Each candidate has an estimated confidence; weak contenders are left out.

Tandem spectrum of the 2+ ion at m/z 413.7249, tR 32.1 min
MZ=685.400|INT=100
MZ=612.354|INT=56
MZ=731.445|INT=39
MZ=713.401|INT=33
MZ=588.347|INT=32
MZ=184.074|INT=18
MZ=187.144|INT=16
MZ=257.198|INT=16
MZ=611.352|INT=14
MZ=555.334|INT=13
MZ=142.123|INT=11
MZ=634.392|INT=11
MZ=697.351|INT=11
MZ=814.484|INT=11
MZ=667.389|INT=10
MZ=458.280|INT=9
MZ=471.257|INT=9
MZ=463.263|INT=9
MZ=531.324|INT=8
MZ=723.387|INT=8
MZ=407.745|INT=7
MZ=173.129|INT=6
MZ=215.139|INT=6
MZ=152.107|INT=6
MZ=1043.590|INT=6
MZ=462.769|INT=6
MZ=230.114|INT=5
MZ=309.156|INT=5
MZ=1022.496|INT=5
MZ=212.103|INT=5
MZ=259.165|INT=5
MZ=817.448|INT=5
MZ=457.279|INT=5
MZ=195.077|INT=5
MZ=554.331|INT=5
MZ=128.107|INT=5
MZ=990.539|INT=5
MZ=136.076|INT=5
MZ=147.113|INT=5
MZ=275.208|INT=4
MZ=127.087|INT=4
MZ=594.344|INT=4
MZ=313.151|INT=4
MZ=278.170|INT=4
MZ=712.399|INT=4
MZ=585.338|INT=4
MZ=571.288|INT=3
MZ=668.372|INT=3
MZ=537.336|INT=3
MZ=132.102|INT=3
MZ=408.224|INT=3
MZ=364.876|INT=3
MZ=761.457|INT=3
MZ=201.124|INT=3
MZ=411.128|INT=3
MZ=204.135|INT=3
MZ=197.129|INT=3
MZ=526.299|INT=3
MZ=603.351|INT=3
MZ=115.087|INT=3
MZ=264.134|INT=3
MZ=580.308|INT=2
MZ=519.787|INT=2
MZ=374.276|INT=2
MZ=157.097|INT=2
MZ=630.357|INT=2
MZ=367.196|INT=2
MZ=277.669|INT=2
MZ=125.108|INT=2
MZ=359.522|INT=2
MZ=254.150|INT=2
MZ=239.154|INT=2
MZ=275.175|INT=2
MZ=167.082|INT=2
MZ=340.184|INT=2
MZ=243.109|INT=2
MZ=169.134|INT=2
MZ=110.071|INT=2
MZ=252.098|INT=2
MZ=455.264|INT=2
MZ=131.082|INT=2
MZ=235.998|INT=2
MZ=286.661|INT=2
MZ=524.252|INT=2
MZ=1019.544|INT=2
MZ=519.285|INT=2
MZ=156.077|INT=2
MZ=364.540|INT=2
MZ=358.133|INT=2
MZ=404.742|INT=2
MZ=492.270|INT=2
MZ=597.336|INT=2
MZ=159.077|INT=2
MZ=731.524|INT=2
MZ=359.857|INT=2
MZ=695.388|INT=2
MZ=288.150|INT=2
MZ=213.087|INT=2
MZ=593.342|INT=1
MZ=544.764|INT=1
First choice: ASAAAVLSH
Match confidence: probable, 90%
Monoisotopic mass: 825.4345 Da; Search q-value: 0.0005; Source protein: Dolichyl-diphosphooligosaccharide--protein glycosyltransferase subunit 2 (RPN2, P04844); Organism: Homo sapiens; Measured neutral mass: 825.435 Da
Fragment assignments:
471.257  b6
230.114  b3
212.103  b3-H2O
668.372  y7
526.299  y5
243.109  y2
110.071  Imm-H
455.264  y4
131.082  a2
156.077  y1
597.336  y6
159.077  b2

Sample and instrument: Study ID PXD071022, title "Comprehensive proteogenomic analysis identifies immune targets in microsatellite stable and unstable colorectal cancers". Organism(s): Homo sapiens. The sample: material: primary tumor tissue (colon); clinical group: colorectal adenocarcinoma; extract: HLA class I peptides (W6/32 immunoprecipitation). Enzyme field: none; sample not digested. Spectra were acquired on Orbitrap Ascend.